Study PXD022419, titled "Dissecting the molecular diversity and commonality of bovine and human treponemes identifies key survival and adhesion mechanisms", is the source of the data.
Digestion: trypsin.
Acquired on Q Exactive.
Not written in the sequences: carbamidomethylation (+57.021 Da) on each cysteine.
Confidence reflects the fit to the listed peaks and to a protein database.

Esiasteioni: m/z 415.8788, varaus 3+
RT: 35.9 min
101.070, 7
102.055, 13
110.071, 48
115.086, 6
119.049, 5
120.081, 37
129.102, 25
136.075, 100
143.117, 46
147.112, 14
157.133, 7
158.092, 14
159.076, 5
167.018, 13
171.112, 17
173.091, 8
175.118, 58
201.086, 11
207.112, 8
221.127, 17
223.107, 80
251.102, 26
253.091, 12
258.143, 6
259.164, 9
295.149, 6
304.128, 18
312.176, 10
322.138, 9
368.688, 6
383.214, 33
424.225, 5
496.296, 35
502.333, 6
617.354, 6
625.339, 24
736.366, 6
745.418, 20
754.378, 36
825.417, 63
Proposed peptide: VASYAEELAHR
Confidence: 99%
Next best: none found
PTMs: none | Chemical formula: C54H84N16O18 | Monoisotopic mass: 1244.6149 Da | Error: -0.3 ppm | Explained intensity: 78% | Bonds covered: 9 of 10 | Source protein: bis(5'-nucleosyl)-tetraphosphatase (symmetrical) (HMPREF9195_00061, A0AA87NS76) | Residues: 32-42 | Measured neutral mass: 1244.615 Da | Order not shown by the fragments: V1-A2
Peak labels: y1 175.118 | y2 312.176 | y3 383.214 | y4 496.296 | y5 625.339 | y6 754.378 | y7 825.417 | b2 171.112 | b3 258.143 | y1-NH3 158.092 | y2-NH3 295.149 | y6-H2O 736.366 | y6-H2O 2+ 368.688 | a2 143.117 | int(AS) 159.076 | int(AE-CO) 173.091 | int(AE) 201.086 | int(SY-CO) 223.107 | int(SY) 251.102 | int(ASY-H2O) 304.128 | int(ASY) 322.138 | Imm-E 102.055 | Imm-H 110.071 | Imm-Y 136.075